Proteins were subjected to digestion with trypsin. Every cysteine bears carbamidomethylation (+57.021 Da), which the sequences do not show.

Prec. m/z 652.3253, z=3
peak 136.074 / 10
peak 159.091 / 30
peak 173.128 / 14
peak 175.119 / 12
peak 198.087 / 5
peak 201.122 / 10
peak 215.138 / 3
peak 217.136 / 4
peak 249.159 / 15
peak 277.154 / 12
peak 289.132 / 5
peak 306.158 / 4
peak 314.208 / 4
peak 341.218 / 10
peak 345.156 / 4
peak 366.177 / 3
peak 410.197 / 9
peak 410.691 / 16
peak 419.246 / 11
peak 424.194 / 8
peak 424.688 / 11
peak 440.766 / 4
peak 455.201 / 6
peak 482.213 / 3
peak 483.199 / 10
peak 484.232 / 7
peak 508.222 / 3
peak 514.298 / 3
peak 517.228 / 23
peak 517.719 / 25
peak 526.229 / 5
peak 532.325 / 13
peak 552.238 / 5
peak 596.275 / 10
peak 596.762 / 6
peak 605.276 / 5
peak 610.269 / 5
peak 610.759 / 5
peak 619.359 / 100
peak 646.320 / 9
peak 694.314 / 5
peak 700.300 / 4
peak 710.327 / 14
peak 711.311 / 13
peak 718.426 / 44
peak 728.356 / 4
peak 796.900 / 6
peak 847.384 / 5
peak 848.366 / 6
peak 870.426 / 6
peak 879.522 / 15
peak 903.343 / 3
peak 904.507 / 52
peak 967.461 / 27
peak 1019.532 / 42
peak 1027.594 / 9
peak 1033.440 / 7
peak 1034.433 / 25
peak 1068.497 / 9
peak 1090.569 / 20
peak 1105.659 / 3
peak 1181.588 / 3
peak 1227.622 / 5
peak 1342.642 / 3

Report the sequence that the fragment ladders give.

Precursor m/z 652.3253 at 3+ works out to 1953.954 Da neutral mass.

From the C-terminus, the y series, with water plus one proton (19.018) as its origin:
y1 175.119: +156.101 = R
y2 306.158: +131.039 = M
y3 419.246: +113.088 = L/I
y4 532.325: +113.079 = L/I
y5 619.359: +87.034 = S
y6 718.426: +99.067 = V
y7 904.507: +186.081 = W
y8 1019.532: +115.025 = D
y9 1090.569: +71.037 = A
y10 1227.622: +137.053 = H
y11 1342.642: +115.020 = D
Last y ion to whole peptide (MH+): 612.32 = a gap, not read here

That gives [612.32]DHADWVSLLMR; these steps do not settle the rest. Read L as L or I.

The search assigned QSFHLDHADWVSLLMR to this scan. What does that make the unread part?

612.32 = QSFHL (calculated 612.302)
Calculated mass 1953.952 Da; observed 1953.954 Da.

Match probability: 99%
Fragment matches: 175.119 [y1] | 306.158 [y2] | 419.246 [y3] | 532.325 [y4] | 619.359 [y5] | 718.426 [y6] | 904.507 [y7] | 1019.532 [y8] | 1090.569 [y9] | 1227.622 [y10] | 1342.642 [y11] | 796.900 [y13^2] | 870.426 [y14^2] | 526.229 [b9^2] | 289.132 [y2-17] | 198.087 [b2-18] | 345.156 [b3-18] | 482.213 [b4-18] | 483.199 [b4-17] | 596.275 [b5-17] | 710.327 [b6-18] | 711.311 [b6-17] | 847.384 [b7-18] | 848.366 [b7-17] | 424.194 [b7-18^2] | 424.688 [b7-17^2] | 1033.440 [b9-18] | 1034.433 [b9-17] | 517.228 [b9-18^2] | 517.719 [b9-17^2] | 610.269 [b10-18^2] | 610.759 [b10-17^2] | 646.320 [parent-18^3] | 173.128 [int. SL-28] | 201.122 [int. SL] | 314.208 [int. SLL] | 366.177 [int. HLD] | 159.091 [immonium W]